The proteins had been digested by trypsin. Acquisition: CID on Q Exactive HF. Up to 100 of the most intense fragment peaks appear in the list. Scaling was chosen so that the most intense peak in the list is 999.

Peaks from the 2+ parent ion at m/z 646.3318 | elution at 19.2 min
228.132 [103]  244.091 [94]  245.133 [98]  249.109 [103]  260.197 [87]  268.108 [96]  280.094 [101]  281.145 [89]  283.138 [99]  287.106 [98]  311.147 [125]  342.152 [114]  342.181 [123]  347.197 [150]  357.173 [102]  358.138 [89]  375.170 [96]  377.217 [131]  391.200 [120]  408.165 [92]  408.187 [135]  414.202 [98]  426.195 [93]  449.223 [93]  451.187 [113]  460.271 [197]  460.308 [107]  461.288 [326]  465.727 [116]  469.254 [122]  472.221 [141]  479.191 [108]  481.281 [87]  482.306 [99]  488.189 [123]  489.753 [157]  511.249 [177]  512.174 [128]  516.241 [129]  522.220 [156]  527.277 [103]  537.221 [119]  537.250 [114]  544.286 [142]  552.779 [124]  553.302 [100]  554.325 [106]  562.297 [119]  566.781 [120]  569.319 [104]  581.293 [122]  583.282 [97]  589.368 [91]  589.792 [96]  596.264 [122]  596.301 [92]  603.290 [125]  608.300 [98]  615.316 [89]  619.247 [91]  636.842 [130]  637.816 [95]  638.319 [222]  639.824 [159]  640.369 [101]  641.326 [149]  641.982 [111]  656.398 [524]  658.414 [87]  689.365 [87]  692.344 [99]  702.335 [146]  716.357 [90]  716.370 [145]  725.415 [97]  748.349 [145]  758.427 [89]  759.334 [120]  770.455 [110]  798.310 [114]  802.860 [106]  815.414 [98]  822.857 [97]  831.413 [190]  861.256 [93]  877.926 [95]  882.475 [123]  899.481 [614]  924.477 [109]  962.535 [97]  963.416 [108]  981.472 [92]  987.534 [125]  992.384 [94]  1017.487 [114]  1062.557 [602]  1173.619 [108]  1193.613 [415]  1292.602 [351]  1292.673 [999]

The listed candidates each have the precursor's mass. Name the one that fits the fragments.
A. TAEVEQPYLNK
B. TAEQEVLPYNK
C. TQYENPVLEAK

C

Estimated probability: 0.99
Ion assignments:
- y3, 347.197
- b3-18, 375.170
- y7-17^2, 377.217
- y4, 460.271
- b4, 522.220
- b5-17, 619.247
- p-17^2, 637.816
- y6, 656.398
- y7, 770.455
- y8, 899.481
- y9, 1062.557